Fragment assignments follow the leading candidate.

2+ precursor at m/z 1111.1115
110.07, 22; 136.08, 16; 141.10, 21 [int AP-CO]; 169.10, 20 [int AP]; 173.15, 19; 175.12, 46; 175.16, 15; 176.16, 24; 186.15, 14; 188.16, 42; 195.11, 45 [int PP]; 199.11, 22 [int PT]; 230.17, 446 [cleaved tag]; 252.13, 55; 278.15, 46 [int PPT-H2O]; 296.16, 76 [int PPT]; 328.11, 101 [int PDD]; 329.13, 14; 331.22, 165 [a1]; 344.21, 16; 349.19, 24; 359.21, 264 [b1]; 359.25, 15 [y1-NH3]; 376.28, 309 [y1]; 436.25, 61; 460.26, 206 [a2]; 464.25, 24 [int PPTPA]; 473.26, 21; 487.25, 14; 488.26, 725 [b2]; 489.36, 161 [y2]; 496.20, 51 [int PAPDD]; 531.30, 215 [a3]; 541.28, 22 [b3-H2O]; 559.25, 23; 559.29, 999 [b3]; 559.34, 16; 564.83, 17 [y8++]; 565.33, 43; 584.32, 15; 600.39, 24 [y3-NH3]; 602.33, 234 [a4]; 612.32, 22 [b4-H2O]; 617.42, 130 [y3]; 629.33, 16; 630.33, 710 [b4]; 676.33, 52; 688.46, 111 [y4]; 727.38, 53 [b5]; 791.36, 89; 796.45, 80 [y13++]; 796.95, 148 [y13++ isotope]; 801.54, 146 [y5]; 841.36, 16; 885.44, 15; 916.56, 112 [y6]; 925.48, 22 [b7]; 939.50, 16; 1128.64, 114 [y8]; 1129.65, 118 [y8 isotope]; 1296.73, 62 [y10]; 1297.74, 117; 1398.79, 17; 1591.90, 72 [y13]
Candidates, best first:
#1 [+229.1629]-EEAAPPTPAPDDLAQLK[+229.1629] [firm, 99%]
Mods: a TMT 6/10/11-plex tag on the N-terminus and a TMT 6/10/11-plex tag on K17
Formula: C93[13C]8H163N21[15N]2O32
Backbone bonds with an ion: 13 of 16
Observed mass: 2220.208 Da
Residues the ladder does not order: P6-T7, P8-A9, P10-D11

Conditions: The material is from Mus musculus. Digestion protease: trypsin. Fragmentation was carried out by HCD, with Q Exactive as the instrument.